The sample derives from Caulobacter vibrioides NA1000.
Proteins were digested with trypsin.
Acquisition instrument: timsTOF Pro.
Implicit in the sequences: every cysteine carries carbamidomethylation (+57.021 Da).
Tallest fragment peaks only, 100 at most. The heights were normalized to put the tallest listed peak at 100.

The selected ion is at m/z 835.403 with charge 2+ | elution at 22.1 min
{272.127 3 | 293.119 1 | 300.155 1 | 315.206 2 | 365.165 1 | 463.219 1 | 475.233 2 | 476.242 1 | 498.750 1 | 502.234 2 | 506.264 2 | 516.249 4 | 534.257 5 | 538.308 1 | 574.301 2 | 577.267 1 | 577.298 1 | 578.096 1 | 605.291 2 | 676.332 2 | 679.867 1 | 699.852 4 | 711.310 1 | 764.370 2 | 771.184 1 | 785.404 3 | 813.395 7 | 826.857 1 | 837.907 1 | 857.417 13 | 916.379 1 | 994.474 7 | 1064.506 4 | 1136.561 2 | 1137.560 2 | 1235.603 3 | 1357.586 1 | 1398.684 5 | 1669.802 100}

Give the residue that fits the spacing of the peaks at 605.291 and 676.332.
The gap equals 71.041 and corresponds to alanine (A), which has a residue mass of 71.037.

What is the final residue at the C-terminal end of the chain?
K, lysine.

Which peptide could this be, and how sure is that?
AAQ[Deamidated]YVAAHPGEVCPAK, probability 0.99

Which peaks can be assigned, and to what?
272.127  b3
315.206  y3
463.219  internal-AQ[Deamidated]YV
475.233  y4
506.264  a5
516.249  b5-H2O
534.257  b5
574.301  y5
577.298  a6
605.291  b6
676.332  b7
699.852  y13^2+
764.370  y14^2+
813.395  b8
857.417  y8
994.474  y9
1136.561  y11
1137.560  y11 13C
1235.603  y12
1398.684  y13
1669.802  precursor

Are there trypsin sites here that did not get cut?
The peptide contains none.